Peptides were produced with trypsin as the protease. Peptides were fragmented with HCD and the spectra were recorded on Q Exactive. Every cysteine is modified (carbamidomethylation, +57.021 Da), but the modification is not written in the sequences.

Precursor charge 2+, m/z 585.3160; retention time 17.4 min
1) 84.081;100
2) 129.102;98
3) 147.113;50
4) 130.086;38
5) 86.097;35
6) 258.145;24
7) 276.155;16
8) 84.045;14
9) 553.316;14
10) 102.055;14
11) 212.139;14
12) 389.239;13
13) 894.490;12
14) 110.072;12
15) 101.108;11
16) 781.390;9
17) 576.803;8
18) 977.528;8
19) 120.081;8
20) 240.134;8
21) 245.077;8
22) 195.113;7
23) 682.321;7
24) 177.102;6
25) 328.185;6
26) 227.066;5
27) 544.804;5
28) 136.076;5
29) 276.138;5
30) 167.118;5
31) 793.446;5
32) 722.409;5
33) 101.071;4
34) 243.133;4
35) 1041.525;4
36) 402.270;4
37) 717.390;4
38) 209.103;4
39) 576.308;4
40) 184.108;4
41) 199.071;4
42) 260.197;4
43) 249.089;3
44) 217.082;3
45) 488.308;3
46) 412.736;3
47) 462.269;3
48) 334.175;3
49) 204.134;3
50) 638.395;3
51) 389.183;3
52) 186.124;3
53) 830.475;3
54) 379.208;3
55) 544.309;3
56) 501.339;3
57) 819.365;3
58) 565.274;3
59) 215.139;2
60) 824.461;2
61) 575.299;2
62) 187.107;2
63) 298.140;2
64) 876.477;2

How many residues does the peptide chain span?
Residues: 10.

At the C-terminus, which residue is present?
Lysine, i.e. K.

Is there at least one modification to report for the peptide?
Yes; oxidation on M2.

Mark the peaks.
  147.113 y1 +K
  276.155 y2 +E
  389.239 y3 +L
  488.308 y4 +V
  722.409 y6 +SF
  793.446 y7 +A
  1041.525 y9 +M[Oxidation]T
  276.138 b2 +KM[Oxidation]
  682.321 b6
  781.390 b7 +V
  129.102 y1-H2O
  130.086 y1-NH3
  258.145 y2-H2O
  977.528 y9-CH4SO
  212.139 b2-CH4SO
  717.390 b7-CH4SO
  830.475 b8-CH4SO
  101.108 a1
  553.316 parent-CH4SO(2+)
  576.308 parent-H2O(2+)
  576.803 parent-NH3(2+)
  334.175 internal SFV
  84.045 imm E-H2O
  84.081 imm K-NH3
  86.097 imm L/I
  102.055 imm E
  120.081 imm F

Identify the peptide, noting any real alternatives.
KM[Oxidation]TASFVLEK
Assignment confidence: 99%
Other contenders: none

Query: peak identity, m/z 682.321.
The annotation at m/z 682.321 is b6, which stands for the first 6 residues (KMTASF), charge 1+.

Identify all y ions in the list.
y1, y2, y3, y4, y6, y7 and y9.

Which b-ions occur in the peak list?
b2, b6 and b7.